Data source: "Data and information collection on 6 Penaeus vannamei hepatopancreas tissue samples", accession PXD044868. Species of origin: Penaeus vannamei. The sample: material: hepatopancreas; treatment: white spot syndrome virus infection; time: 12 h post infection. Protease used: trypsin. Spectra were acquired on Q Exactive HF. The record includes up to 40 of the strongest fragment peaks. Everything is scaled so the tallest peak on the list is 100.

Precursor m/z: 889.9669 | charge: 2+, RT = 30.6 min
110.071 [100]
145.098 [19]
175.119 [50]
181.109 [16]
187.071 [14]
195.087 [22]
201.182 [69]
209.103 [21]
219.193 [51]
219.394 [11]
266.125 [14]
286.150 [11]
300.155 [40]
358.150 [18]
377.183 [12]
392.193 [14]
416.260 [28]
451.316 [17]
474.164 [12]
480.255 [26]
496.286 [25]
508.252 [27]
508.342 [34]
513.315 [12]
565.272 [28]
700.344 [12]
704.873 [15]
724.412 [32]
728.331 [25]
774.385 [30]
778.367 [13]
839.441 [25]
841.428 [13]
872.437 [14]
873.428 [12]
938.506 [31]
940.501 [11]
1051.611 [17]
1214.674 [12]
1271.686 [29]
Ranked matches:
#1 DAIAHGYIVDSEGK[iTRAQ8plex]: confident
PTMs: an iTRAQ 8-plex tag on K14; Backbone bonds with an ion: 11 of 13; Precursor neutral mass: 1777.919 Da; Residues the ladder does not order: D1-A2, S11-E12
Matched peaks:
ion	m/z
imm(H)	110.071
int(AH-CO)	181.109
b2	187.071
int(HG)	195.087
int(AH)	209.103
int(AHG)	266.125
b3	300.155
int(HGY)	358.150
y1	451.316
a5	480.255
b5	508.252
y2	508.342
b6	565.272
a7	700.344
y10^2	704.873
y4	724.412
b7	728.331
y5	839.441
b8	841.428
y6	938.506
b9	940.501
y7	1051.611
y8	1214.674
y9	1271.686